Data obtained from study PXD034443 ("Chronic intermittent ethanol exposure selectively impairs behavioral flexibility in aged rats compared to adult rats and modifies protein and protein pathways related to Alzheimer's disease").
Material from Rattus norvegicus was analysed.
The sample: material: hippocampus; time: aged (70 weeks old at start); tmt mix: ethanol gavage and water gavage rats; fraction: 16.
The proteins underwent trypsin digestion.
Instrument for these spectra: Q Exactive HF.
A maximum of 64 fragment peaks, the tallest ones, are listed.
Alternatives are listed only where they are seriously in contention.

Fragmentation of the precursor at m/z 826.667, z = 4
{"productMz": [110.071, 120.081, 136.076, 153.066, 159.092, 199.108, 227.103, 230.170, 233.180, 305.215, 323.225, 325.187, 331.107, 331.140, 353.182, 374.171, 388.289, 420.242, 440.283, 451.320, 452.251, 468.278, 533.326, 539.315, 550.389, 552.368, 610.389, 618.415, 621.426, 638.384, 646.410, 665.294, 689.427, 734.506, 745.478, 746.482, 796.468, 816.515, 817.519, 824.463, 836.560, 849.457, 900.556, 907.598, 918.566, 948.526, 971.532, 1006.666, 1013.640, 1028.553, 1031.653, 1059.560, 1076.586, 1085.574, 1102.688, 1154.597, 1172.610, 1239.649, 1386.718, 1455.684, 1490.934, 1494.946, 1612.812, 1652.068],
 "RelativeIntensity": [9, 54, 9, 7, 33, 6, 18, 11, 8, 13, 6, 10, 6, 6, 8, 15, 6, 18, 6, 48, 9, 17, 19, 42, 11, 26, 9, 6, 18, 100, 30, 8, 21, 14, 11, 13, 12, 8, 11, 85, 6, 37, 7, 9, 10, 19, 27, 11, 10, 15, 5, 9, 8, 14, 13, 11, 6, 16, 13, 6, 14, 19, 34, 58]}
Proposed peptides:
- [TMTpro]-YAVWFGGSM[Oxidation]LASTPEFYQVC[Carbamidomethyl]HTK[TMTpro] (almost certain, 99%)
Modifications: a TMTpro tag on the N-terminus, oxidation on M9, carbamidomethylation on C20 and a TMTpro tag on K23; Explained intensity: 65%
Fragment assignments: {"H immonium": 110.071, "F immonium": 120.081, "Y immonium": 136.076, "W immonium": 159.092, "int. TP": 199.108, "int. PE": 227.103, "intact tag": 305.215, "int. PEF": 374.171, "a1": 440.283, "y1": 451.320, "b1": 468.278, "b2": 539.315, "y2": 552.368, "a3": 610.389, "b3": 638.384, "int. PEFYQ": 665.294, "y3": 689.427, "a4": 796.468, "b4": 824.463, "y4": 849.457, "y5": 948.526, "b5": 971.532, "b6": 1028.553, "y6-NH3": 1059.560, "y6": 1076.586, "b7": 1085.574, "b8-H2O": 1154.597, "b8": 1172.610, "y7": 1239.649, "y8": 1386.718, "y10": 1612.812}